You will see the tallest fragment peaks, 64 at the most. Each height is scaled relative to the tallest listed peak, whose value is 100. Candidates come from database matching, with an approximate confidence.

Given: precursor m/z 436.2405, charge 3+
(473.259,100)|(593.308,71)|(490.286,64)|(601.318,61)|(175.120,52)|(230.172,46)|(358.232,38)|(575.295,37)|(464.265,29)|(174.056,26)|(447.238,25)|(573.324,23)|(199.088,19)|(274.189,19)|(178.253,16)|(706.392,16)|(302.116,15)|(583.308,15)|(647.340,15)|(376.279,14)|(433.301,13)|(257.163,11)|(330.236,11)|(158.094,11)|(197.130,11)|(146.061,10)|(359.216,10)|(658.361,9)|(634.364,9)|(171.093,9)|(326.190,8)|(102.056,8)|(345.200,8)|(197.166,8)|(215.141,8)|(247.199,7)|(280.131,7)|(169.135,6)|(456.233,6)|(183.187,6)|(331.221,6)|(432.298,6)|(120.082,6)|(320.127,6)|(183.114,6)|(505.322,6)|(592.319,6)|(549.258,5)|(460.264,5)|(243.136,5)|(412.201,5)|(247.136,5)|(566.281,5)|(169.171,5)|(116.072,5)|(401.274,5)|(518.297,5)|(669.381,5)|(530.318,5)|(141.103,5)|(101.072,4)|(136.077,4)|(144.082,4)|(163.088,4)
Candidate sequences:
- (+229.16)-QDQIEW(+3.99)VR, probability 90%
PTMs: a TMT 6/10/11-plex tag on the N-terminus and oxidation to kynurenine on W6
Formula: C54[13C]4H92N15[15N]O18
Precursor error: +8.9 ppm
Matched intensity: 62%
From protein: Precorrin-3B C17-methyltransferase (Dhaf_1300, B8G238)
Neutral mass: 1305.700 Da
Stretches of unproven order: none
Explained peaks: 101.07: immonium Q, 102.06: immonium E, 158.09: y1-NH3, 175.12: y1, 215.14: int IE-CO, 230.17: intact tag, 243.14: int IE, 257.16: y2-NH3, 274.19: y2, 302.12: int EW(+3.99)-H2O, 320.13: int EW(+3.99), 330.24: a1, 358.23: b1, 447.24: y3-NH3, 456.23: b2-NH3, 464.27: y3, 473.26: b2, 573.32: a3, 575.30: y4-H2O, 583.31: b3-H2O, 593.31: y4, 601.32: b3, 706.39: y5

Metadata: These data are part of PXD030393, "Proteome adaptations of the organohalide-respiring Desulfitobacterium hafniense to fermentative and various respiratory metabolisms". Origin (species): Desulfitobacterium hafniense DCB-2. Recorded for this sample: strain: DCB-2; material: cells; extract: OFF-Gel peptide fraction; fraction: 01. Proteins were subjected to digestion with trypsin. Peptides were fragmented with HCD and the spectra were recorded on Orbitrap Fusion Lumos.